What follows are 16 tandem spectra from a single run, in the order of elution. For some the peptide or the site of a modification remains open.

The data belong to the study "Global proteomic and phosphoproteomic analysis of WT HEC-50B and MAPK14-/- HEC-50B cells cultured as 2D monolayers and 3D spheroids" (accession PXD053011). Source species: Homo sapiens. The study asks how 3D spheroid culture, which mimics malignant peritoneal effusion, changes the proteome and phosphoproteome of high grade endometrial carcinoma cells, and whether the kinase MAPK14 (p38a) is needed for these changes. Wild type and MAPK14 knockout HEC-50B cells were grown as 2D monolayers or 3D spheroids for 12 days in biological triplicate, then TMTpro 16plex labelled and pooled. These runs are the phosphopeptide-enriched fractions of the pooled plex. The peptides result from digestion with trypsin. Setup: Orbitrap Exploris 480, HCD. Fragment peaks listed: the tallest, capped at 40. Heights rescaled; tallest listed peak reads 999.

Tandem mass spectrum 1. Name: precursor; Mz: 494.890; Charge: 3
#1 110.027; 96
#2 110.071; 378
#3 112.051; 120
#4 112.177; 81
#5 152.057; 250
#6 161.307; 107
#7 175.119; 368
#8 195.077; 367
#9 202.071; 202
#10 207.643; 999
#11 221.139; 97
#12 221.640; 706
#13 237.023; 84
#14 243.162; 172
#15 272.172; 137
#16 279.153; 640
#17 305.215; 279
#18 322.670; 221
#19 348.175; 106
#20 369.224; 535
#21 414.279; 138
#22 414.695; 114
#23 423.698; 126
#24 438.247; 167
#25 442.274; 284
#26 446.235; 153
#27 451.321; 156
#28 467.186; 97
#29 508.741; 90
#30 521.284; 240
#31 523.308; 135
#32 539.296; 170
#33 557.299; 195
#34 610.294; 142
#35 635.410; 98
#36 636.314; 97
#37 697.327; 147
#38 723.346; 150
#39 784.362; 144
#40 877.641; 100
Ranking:
- [TMTpro]-HDSSDTS[Phospho]PPR (98%)
Monoisotopic mass: 1481.6472 Da | Explained intensity: 48% | Organism: Homo sapiens
Ion assignments:
110.071	imm. H
175.119	y1
221.640	b1^2+
272.172	y2
279.153	b2^2+
305.215	whole tag
322.670	b3^2+
369.224	y3
414.279	a1
414.695	b5-18^2+
423.698	b5^2+
438.247	y4-98
442.274	b1
557.299	b2

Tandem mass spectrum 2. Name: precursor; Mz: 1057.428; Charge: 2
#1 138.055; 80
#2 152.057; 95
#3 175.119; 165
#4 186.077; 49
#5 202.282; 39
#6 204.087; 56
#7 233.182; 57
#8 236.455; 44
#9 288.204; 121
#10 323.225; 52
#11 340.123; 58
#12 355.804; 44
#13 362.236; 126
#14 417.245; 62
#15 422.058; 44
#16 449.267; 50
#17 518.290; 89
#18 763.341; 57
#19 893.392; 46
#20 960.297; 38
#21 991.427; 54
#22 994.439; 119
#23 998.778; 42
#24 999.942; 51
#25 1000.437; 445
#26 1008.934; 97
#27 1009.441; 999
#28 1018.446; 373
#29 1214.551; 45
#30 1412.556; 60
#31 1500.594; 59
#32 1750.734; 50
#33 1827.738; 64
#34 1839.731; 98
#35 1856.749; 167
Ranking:
- [TMTpro]-GSS[Phospho]SGSC[Carbamidomethyl]SQEC[Carbamidomethyl]GEELR (40%)
- [TMTpro]-GSSS[Phospho]GSC[Carbamidomethyl]SQEC[Carbamidomethyl]GEELR (20%)
- [TMTpro]-GSSSGS[Phospho]C[Carbamidomethyl]SQEC[Carbamidomethyl]GEELR (15%)
- [TMTpro]-GSSSGSC[Carbamidomethyl]S[Phospho]QEC[Carbamidomethyl]GEELR (15%)
Organism: Homo sapiens
Ion assignments, assuming the first:
175.119	y1
288.204	y2
362.236	b1
417.245	y3
449.267	b2
518.290	b3-98
763.341	y6

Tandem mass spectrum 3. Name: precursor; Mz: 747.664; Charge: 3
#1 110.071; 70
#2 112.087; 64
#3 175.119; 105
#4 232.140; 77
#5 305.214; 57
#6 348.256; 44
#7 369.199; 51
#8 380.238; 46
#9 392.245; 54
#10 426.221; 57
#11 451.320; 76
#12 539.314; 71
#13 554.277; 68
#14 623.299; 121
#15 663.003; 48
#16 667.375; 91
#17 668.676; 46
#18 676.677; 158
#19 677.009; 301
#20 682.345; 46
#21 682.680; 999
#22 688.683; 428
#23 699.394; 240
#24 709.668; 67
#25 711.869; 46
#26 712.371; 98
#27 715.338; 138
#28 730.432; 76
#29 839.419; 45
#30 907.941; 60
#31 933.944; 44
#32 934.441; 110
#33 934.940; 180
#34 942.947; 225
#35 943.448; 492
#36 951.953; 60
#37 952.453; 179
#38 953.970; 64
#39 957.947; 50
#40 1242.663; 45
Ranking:
- [TMTpro]-SFQQS[Phospho]SLSRDS[Phospho]QGHGR (50%)
- [TMTpro]-SFQQSS[Phospho]LSRDS[Phospho]QGHGR (25%)
- [TMTpro]-SFQQSSLS[Phospho]RDS[Phospho]QGHGR (20%)
Organism: Homo sapiens
Ion assignments, assuming the first:
110.071	imm. H
112.087	imm. R-17
175.119	y1
232.140	y2
305.214	whole tag
369.199	y3
392.245	b1
426.221	y4
539.314	b2
554.277	y5
623.299	y6-98
667.375	b3
711.869	b10-98^2+

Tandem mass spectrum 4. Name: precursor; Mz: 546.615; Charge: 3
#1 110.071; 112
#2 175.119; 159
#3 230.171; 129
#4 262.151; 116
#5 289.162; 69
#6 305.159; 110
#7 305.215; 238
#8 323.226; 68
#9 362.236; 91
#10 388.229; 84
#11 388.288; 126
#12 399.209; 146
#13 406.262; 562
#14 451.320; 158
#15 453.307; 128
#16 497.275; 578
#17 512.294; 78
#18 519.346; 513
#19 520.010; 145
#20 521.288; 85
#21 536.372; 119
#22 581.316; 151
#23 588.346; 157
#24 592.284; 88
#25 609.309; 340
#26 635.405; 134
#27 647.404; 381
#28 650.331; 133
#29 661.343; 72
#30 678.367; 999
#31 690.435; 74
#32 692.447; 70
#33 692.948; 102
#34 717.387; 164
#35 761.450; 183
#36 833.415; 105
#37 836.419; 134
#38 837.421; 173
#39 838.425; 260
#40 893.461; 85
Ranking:
- [TMTpro]-TLQNTPS[Phospho]LHSR (99%)
Monoisotopic mass: 1636.8259 Da | Explained intensity: 49% | Organism: Homo sapiens
Ion assignments:
110.071	imm. H
175.119	y1
262.151	y2
305.215	whole tag
399.209	y3
406.262	b1
512.294	y4
519.346	b2
581.316	y5-98
647.404	b3
678.367	y6-98
761.450	b4
893.461	y8-98

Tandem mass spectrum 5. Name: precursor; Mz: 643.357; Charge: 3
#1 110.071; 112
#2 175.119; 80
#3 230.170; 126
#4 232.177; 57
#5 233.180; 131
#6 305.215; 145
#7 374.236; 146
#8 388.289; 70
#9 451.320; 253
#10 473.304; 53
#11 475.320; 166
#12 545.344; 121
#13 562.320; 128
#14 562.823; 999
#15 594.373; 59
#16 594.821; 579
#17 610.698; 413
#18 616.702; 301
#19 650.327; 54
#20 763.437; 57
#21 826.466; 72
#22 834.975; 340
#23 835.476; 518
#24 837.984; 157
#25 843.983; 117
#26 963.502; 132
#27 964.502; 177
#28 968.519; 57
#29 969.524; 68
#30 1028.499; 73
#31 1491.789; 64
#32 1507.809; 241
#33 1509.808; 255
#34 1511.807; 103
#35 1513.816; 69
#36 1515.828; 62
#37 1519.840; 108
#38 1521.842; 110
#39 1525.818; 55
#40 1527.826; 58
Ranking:
- [TMTpro]-S[Phospho]VEEESK[TMTpro]K[TMTpro] (85%)
- [TMTpro]-SVEEES[Phospho]K[TMTpro]K[TMTpro] (5%)
Monoisotopic mass: 1927.0485 Da | Explained intensity: 13% | Organism: Homo sapiens
Ion assignments, assuming the first:
305.215	whole tag
451.320	y1
473.304	b2-98
610.698	precursor-98^3+

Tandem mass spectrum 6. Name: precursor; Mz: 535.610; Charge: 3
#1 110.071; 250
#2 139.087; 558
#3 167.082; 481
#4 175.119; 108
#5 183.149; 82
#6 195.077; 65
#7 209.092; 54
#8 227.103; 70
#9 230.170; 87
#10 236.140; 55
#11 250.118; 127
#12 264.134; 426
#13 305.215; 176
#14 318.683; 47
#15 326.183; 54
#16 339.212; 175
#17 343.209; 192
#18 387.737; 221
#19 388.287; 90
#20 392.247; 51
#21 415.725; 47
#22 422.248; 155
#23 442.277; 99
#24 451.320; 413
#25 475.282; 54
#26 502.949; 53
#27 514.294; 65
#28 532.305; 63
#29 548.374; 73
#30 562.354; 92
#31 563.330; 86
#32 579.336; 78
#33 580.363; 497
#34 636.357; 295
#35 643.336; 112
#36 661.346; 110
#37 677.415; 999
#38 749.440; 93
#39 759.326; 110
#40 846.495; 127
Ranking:
- [TMTpro]-ST[Phospho]GEPLGHVPAR (95%)
Monoisotopic mass: 1603.8044 Da | Explained intensity: 28% | Organism: Homo sapiens
Ion assignments:
110.071	imm. H
175.119	y1
305.215	whole tag
318.683	y6^2+
326.183	y3-17
343.209	y3
392.247	b1
442.277	y4
475.282	b2-98
502.949	precursor-98^3+
532.305	b3-98
579.336	y5
636.357	y6
661.346	b4-98
749.440	y7
759.326	b4
846.495	y8

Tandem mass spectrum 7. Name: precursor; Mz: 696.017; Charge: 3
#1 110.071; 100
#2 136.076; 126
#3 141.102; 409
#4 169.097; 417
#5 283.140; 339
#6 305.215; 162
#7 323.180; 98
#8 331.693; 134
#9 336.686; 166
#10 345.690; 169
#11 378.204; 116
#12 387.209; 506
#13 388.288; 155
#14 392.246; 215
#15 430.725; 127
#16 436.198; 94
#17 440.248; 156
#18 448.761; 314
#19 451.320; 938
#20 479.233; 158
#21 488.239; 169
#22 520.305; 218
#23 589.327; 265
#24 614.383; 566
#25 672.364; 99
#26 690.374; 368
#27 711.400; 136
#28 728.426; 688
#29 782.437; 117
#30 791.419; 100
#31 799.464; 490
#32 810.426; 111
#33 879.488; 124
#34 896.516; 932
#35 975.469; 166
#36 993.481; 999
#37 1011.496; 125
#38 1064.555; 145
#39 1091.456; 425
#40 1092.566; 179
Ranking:
- [TMTpro]-SQS[Phospho]TTSDVPANYK[TMTpro] (90%)
- [TMTpro]-SQST[Phospho]TSDVPANYK[TMTpro] (5%)
Monoisotopic mass: 2085.0277 Da | Explained intensity: 75% | Organism: Homo sapiens
Ion assignments, assuming the first:
136.076	imm. Y
141.102	int PA-28
169.097	int PA
283.140	int PAN
305.215	whole tag
392.246	b1
440.248	y5-17^2+
448.761	y5^2+
451.320	y1
520.305	b2
589.327	b3-98
614.383	y2
690.374	b4-98
711.400	y3-17
728.426	y3
782.437	y4-17
791.419	b5-98
799.464	y4
879.488	y5-17
896.516	y5
993.481	b7-98
1091.456	b7

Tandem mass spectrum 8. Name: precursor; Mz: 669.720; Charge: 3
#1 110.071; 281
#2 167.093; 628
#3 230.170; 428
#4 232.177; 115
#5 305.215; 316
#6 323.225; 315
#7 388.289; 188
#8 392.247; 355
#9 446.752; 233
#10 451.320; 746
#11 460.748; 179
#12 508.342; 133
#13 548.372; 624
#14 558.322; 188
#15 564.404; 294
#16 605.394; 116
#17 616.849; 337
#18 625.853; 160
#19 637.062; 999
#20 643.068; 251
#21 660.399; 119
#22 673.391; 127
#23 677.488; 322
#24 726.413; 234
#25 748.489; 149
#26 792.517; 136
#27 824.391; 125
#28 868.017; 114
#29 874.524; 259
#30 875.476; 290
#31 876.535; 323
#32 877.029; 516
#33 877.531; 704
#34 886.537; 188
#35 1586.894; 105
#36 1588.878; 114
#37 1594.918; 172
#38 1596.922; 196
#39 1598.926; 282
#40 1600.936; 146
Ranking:
- [TMTpro]-SK[TMTpro]SS[Phospho]HDLLK[TMTpro] (50%)
- [TMTpro]-SK[TMTpro]S[Phospho]SHDLLK[TMTpro] (45%)
- [TMTpro]-S[Phospho]K[TMTpro]SSHDLLK[TMTpro] (5%)
Organism: Homo sapiens
Ion assignments, assuming the first:
110.071	imm. H
305.215	whole tag
392.247	b1
451.320	y1
564.404	y2
616.849	b6-98^2+
637.062	precursor-98^3+
673.391	b7-98^2+
677.488	y3
792.517	y4

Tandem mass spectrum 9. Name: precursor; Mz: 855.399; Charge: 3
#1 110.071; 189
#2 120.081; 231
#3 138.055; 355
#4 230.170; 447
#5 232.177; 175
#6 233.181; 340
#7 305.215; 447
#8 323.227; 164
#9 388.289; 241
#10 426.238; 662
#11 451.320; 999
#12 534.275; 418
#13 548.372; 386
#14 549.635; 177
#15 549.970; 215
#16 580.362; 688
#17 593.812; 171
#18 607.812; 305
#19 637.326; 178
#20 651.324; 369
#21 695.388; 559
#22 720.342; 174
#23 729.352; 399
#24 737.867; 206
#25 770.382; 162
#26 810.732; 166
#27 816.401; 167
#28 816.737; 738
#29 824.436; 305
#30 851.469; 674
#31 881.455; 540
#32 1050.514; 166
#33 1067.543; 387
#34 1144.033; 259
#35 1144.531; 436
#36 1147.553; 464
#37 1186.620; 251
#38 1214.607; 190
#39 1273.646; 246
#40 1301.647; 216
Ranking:
- [TMTpro]-RFQDSEFSSS[Phospho]QGEDEK[TMTpro] (80%)
- [TMTpro]-RFQDSEFSS[Phospho]SQGEDEK[TMTpro] (20%)
Organism: Homo sapiens
Ion assignments, assuming the first:
120.081	imm. F
305.215	whole tag
426.238	b4^2+
451.320	y1
534.275	b6^2+
580.362	y2
607.812	b7^2+
651.324	b8^2+
695.388	y3
729.352	b10-98^2+
824.436	y4
851.469	b4
881.455	y5
1050.514	b6-17
1067.543	b6
1186.620	a7
1214.607	b7
1273.646	a8
1301.647	b8

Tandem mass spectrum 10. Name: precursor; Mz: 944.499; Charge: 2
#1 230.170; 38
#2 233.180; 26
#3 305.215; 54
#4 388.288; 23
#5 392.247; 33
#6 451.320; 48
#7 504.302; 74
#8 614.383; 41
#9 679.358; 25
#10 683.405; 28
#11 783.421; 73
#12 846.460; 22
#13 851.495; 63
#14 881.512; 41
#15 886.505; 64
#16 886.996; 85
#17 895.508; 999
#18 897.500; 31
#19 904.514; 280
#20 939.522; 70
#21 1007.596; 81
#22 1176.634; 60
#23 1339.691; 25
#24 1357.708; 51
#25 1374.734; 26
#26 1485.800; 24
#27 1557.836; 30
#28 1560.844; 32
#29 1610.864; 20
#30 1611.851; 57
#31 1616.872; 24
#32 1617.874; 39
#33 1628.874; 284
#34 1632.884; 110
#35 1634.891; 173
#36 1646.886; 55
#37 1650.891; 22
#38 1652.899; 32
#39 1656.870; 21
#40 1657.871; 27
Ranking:
- [TMTpro]-SLYDRPAS[Phospho]YK[TMTpro] (99%)
Monoisotopic mass: 1886.9789 Da | Explained intensity: 50% | Organism: Homo sapiens
Ion assignments:
305.215	whole tag
392.247	b1
451.320	y1
504.302	y6-98^2+
614.383	y2
683.405	y3-98
783.421	b4
851.495	y5-98
895.508	precursor-98^2+
939.522	b5
1007.596	y6-98
1176.634	b8-98
1339.691	b9-98

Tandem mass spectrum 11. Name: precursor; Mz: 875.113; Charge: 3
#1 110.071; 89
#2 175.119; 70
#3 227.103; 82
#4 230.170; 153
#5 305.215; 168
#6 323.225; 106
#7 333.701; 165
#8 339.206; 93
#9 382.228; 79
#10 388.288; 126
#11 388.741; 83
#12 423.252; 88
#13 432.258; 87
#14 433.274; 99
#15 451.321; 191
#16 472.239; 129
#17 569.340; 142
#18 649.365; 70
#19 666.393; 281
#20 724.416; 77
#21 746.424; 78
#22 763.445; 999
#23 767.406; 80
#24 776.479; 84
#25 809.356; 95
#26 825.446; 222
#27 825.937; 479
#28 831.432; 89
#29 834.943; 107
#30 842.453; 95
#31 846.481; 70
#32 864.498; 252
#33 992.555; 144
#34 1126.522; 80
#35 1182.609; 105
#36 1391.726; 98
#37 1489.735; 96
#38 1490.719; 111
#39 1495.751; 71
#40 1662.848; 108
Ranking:
- [TMTpro]-RFS[Phospho]VSPSSPSSQQTPPPVTPR (98%)
Monoisotopic mass: 2622.3128 Da | Explained intensity: 59% | Organism: Homo sapiens
Ion assignments:
175.119	y1
305.215	whole tag
333.701	y6^2+
339.206	b3-98^2+
382.228	y7^2+
388.741	b4-98^2+
432.258	b5-98^2+
472.239	b5-18^2+
569.340	y5
649.365	y6-17
666.393	y6
746.424	y7-17
763.445	y7
767.406	b12-98^2+
776.479	b4-98
831.432	b13-98^2+
842.453	precursor-98^3+
846.481	y8-18
864.498	y8
992.555	y9
1391.726	y13
1662.848	y16

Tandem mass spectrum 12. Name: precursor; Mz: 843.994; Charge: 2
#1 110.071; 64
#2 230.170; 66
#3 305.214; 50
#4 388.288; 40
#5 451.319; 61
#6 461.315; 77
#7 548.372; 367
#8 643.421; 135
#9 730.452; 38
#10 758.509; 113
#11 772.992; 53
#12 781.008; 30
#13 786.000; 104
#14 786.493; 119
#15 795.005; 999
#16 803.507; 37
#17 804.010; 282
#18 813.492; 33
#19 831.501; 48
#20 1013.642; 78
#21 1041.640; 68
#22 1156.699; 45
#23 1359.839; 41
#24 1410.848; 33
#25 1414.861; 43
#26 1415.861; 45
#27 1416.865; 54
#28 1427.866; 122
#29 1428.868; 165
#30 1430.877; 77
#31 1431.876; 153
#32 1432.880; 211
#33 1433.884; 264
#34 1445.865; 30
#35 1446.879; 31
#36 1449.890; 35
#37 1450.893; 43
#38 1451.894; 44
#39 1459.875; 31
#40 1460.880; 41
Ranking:
- [TMTpro]-RLSST[Phospho]PLPK[TMTpro] (45%)
- [TMTpro]-RLS[Phospho]STPLPK[TMTpro] (40%)
- [TMTpro]-RLSS[Phospho]TPLPK[TMTpro] (15%)
Organism: Homo sapiens
Ion assignments, assuming the first:
305.214	whole tag
451.319	y1
461.315	b1
548.372	y2
643.421	b3-18
730.452	b4-18
758.509	y4
795.005	precursor-98^2+
831.501	b5-98
1041.640	b7-98

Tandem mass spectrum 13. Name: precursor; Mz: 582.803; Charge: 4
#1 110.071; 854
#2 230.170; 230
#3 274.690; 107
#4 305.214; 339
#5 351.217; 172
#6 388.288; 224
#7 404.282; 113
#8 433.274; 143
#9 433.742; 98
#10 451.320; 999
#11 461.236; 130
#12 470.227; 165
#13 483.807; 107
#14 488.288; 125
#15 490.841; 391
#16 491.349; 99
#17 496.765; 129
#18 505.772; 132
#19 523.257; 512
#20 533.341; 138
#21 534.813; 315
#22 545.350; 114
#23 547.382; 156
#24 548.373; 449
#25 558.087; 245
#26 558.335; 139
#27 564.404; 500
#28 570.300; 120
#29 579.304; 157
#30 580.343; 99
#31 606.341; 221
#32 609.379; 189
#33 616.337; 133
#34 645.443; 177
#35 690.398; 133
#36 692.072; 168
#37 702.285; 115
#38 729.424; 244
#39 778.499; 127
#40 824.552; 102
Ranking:
- [TMTpro]-QNS[Phospho]LHGSFHSADVLK[TMTpro] (90%)
Monoisotopic mass: 2327.1920 Da | Explained intensity: 43% | Organism: Homo sapiens
Ion assignments:
110.071	imm. H
305.214	whole tag
433.274	b1
433.742	b5-98^2+
451.320	y1
505.772	b7-98^2+
547.382	y2-17
564.404	y2
579.304	b8-98^2+
616.337	b3-98
729.424	b4-98
778.499	y4

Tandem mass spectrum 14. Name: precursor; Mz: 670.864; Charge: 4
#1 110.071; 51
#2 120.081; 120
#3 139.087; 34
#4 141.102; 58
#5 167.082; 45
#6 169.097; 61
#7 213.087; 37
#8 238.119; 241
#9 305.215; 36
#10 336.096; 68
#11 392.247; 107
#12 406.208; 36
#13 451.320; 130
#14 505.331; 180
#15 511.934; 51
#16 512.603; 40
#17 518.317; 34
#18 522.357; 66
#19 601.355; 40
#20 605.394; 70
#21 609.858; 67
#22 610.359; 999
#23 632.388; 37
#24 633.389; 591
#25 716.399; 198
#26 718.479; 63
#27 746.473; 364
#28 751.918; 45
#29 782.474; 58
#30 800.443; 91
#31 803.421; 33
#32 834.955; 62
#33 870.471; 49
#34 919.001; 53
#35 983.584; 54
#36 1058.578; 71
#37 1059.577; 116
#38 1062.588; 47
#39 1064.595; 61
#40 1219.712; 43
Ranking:
- [TMTpro]-SLQLPAS[Phospho]PAPDPSPRPAYK[TMTpro] (98%)
Monoisotopic mass: 2679.4282 Da | Explained intensity: 76% | Organism: Homo sapiens
Ion assignments:
141.102	int PA-28
169.097	int PA
213.087	int PD
305.215	whole tag
336.096	int PAS[Phospho]
392.247	b1
451.320	y1
505.331	b2
518.317	y6^2+
601.355	y8-18^2+
605.394	a3
610.359	y8^2+
633.389	b3
716.399	y10^2+
718.479	a4
746.473	b4
751.918	y11^2+
782.474	y4
800.443	y12^2+
834.955	y13-98^2+
870.471	y14-98^2+
919.001	y15-98^2+
983.584	b7-98
1219.712	y8

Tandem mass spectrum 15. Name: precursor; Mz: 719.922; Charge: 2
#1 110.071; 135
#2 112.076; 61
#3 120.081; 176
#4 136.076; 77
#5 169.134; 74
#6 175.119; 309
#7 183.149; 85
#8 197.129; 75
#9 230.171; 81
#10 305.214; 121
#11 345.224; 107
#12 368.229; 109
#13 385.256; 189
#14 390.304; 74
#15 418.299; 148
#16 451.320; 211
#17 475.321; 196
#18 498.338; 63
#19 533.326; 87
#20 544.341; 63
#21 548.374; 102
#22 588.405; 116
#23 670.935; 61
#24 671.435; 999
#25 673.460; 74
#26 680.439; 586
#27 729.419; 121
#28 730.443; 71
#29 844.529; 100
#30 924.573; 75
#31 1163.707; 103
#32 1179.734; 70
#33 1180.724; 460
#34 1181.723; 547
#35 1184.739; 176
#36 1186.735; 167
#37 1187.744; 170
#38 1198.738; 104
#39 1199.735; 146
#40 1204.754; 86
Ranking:
- [TMTpro]-LGS[Phospho]VSLIPLR (50%)
- [TMTpro]-LGSVS[Phospho]LIPLR (50%)
Organism: Homo sapiens
Ion assignments, assuming the first:
175.119	y1
305.214	whole tag
368.229	y3-17
385.256	y3
390.304	a1
418.299	b1
475.321	b2
498.338	y4
544.341	b3-98
670.935	precursor-98^2+
730.443	b5-98

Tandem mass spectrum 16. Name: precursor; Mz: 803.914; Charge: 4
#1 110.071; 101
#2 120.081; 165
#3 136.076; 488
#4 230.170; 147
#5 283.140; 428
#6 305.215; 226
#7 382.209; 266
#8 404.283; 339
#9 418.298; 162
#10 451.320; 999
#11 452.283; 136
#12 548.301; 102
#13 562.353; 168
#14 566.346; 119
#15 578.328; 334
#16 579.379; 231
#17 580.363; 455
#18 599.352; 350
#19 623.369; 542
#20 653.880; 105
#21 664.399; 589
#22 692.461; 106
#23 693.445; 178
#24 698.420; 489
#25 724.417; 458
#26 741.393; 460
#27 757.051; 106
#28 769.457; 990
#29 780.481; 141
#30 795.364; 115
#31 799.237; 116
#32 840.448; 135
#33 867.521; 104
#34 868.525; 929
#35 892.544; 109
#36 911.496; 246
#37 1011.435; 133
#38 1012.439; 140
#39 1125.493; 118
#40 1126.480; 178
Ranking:
- [TMTpro]-FFVAVPGQVIS[Phospho]PQSSSSGTDLTGDK[TMTpro] (50%)
- [TMTpro]-FFVAVPGQVISPQS[Phospho]SSSGTDLTGDK[TMTpro] (10%)
- [TMTpro]-FFVAVPGQVISPQSS[Phospho]SSGTDLTGDK[TMTpro] (10%)
- [TMTpro]-FFVAVPGQVISPQSSS[Phospho]SGTDLTGDK[TMTpro] (10%)
- something else (20%)
Ion assignments, assuming the first:
120.081	imm. F
283.140	int PGQ
305.215	whole tag
382.209	int VPGQ
451.320	y1
452.283	b1
566.346	y2
599.352	b2
623.369	y3
698.420	b3
724.417	y4
769.457	b4
868.525	b5